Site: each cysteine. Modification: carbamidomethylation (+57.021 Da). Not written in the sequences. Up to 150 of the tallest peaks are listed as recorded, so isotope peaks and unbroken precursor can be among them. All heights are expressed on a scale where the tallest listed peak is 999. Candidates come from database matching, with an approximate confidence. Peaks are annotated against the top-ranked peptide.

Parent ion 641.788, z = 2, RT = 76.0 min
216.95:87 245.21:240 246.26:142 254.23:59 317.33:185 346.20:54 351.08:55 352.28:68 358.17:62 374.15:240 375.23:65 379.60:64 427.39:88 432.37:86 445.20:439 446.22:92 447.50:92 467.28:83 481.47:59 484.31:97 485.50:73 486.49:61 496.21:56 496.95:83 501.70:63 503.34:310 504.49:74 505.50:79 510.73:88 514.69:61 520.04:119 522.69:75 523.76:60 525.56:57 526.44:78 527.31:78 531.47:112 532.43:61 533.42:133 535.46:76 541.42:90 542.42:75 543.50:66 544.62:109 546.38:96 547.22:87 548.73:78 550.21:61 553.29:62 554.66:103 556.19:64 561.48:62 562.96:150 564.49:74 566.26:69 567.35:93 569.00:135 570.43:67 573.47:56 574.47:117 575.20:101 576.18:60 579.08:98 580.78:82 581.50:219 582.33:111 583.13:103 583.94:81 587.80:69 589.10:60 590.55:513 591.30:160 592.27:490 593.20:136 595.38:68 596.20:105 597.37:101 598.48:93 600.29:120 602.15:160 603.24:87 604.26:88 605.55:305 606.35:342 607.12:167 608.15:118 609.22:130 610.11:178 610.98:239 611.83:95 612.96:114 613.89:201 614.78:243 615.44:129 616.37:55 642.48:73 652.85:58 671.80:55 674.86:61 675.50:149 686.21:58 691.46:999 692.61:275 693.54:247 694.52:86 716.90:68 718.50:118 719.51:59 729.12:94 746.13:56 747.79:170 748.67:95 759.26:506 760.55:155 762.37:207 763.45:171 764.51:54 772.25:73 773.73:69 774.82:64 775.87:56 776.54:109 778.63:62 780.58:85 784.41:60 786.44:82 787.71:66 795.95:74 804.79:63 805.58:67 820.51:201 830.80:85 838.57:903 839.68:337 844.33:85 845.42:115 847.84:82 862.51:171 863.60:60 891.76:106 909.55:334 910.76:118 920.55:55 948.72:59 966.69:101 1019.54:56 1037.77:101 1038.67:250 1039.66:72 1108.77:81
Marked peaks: 245.21 = b2, 317.33 = y3, 374.15 = b3, 375.23 = b3 13C, 427.39 = b4-H2O, 445.20 = b4, 446.22 = b4 13C, 503.34 = y4, 504.49 = y4 13C, 520.04 = y9++, 573.47 = y5-NH3, 590.55 = y5, 592.27 = b5, 593.20 = b5 13C, 691.46 = y6, 692.61 = y6 13C, 762.37 = b7-H2O, 838.57 = y7, 839.68 = y7 13C, 909.55 = y8, 1019.54 = b9-H2O, 1038.67 = y9, 1039.66 = y9 13C
Interpretation: DEEAFTSWAAR
How sure: 99%
Other possibilities: n/a
Mods: none | Chemical formula: C56H79N15O20 | Monoisotopic mass: 1281.5626 Da | Bonds covered: 7 of 10 | Neutral mass: 1281.561 Da | Stretches of unproven order: D1-E2, A9-R11

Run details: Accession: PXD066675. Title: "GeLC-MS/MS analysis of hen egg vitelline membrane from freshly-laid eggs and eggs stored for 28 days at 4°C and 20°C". The sample under study is from Gallus gallus. Conditions of this sample: strain: Lohmann Tradition laying hens; material: egg vitelline membrane; time: 28 days storage; treatment: storage at 20 °C. Proteins were digested with trypsin. The mass spectrometer used for acquisition was LTQ Orbitrap Velos. Expect fragment mass errors of up to 0.5 m/z.